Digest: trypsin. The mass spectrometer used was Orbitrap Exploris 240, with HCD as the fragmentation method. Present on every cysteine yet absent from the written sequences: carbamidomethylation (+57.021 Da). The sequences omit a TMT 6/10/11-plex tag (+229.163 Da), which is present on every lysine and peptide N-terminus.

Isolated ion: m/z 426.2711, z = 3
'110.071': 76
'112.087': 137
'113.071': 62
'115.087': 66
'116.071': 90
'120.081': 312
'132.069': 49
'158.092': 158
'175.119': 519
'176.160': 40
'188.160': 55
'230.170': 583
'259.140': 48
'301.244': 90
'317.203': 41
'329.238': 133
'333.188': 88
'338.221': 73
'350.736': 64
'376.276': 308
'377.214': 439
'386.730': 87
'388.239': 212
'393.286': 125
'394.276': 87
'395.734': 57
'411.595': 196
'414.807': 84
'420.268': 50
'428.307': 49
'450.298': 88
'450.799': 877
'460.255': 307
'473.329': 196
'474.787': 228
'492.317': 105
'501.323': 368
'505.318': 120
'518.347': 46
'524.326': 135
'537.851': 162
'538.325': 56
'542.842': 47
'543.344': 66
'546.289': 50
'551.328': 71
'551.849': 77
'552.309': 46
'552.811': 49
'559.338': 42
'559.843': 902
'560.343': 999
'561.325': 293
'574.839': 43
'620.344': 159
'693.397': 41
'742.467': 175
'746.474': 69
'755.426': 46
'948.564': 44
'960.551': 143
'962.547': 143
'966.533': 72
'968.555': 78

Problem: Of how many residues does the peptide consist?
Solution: 7 amino acid residues.

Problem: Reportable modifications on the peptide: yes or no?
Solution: None to report.

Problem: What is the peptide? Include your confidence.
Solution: VVKDTTR (99%)

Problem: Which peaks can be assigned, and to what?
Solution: {"b4++": 450.799, "cleaved tag": 230.170, "y1": 175.119, "y3": 377.214, "b5++": 501.323, "y6++": 474.787, "y1-NH3": 158.092, "R-NH3 immonium": 112.087, "b1": 329.238, "b3++": 393.286, "b5-H2O++": 492.317, "a1": 301.244, "b6++": 551.849, "parent-H2O+++": 420.268, "b2": 428.307, "y2-NH3": 259.140, "b6-H2O++": 542.842, "y6": 948.564}